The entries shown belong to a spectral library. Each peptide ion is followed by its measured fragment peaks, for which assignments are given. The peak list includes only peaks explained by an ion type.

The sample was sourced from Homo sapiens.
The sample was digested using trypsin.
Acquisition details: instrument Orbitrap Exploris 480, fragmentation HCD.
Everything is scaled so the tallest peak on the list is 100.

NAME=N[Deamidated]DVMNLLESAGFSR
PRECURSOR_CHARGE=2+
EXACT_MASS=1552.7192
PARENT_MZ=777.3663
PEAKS
[866.435, 100] = y(8),
[1093.561, 67] = y(10),
[753.351, 66] = y(7),
[120.081, 63] = immonium F,
[979.519, 44] = y(9),
[624.309, 44] = y(6),
[1224.602, 39] = y(11),
[175.119, 39] = y(1),
[330.129, 34] = b(3),
[231.061, 30] = b(2),
[537.276, 17] = y(5),
[671.268, 15] = b(6)-NH3,
[558.187, 15] = b(5)-NH3,
[302.133, 14] = a(3),
[466.240, 14] = y(4),
[246.091, 11] = internal-MN,
[688.297, 9] = b(6),
[262.151, 9] = y(2),
[228.134, 8] = internal-NL,
[1076.540, 8] = y(10)-NH3,
[1207.579, 7] = y(11)-NH3,
[200.140, 7] = internal-NL-CO,
[215.138, 7] = internal-LE-CO,
[433.174, 7] = a(4),
[359.174, 7] = internal-MNL,
[461.169, 6] = b(4),
[243.133, 5] = internal-LE
$$$$
Probability correct: 95%

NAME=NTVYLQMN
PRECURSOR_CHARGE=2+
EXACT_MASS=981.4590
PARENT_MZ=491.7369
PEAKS
[133.061, 100] = y(1),
[315.167, 23] = b(3),
[216.098, 21] = b(2),
[264.102, 19] = y(2),
[297.156, 17] = b(3)-H2O,
[478.230, 14] = b(4),
[198.088, 13] = b(2)-H2O,
[136.076, 11] = immonium Y,
[188.103, 8] = a(2),
[405.213, 8] = internal-YLQ,
[242.150, 7] = internal-LQ,
[247.075, 7] = y(2)-NH3,
[249.160, 7] = internal-YL-CO,
[263.139, 7] = internal-VY,
[277.155, 6] = internal-YL,
[573.304, 6] = b(5)-H2O,
[287.172, 5] = a(3),
[460.219, 5] = b(4)-H2O,
[374.150, 5] = y(3)-H2O,
[591.313, 4] = b(5),
[173.129, 4] = internal-TV-CO,
[235.145, 4] = internal-VY-CO,
[461.200, 3] = b(4)-NH3,
[574.289, 3] = b(5)-NH3,
[201.124, 3] = internal-TV,
[260.107, 3] = internal-QM,
[298.140, 2] = b(3)-NH3,
[376.224, 2] = internal-VYL,
[375.131, 2] = y(3)-NH3,
[199.072, 2] = b(2)-NH3,
[364.187, 2] = internal-TVY,
[563.319, 2] = a(5),
[701.362, 2] = b(6)-H2O,
[392.160, 2] = y(3),
[702.351, 2] = b(6)-NH3,
[232.112, 2] = internal-QM-CO,
[346.176, 1] = internal-TVY-H2O,
[450.235, 1] = a(4)
$$$$
Probability correct: 99%

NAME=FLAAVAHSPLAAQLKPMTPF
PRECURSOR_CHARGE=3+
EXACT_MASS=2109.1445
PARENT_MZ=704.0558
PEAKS
[263.139, 100] = y(2),
[120.081, 62] = immonium F,
[233.165, 41] = a(2),
[261.160, 21] = b(2),
[330.148, 19] = internal-PMT,
[797.431, 17] = b(8),
[1277.700, 16] = b(13),
[1390.782, 13] = b(14),
[458.243, 12] = internal-KPMT,
[1078.604, 12] = b(11),
[1149.642, 11] = b(12),
[1007.567, 10] = b(10),
[720.373, 9] = y(6),
[592.278, 9] = y(5),
[332.197, 8] = b(3),
[229.100, 8] = internal-PM,
[710.399, 7] = b(7),
[364.186, 7] = y(3),
[200.103, 6] = internal-AQ,
[185.129, 6] = internal-LA,
[403.233, 5] = b(4),
[242.186, 5] = internal-LK,
[833.461, 4] = y(7),
[925.511, 4] = y(18)++,
[312.138, 4] = internal-PMT-H2O,
[242.150, 4] = internal-QL,
[1313.726, 4] = y(12),
[539.806, 4] = b(11)++,
[225.098, 4] = internal-HS
$$$$
Probability correct: 99%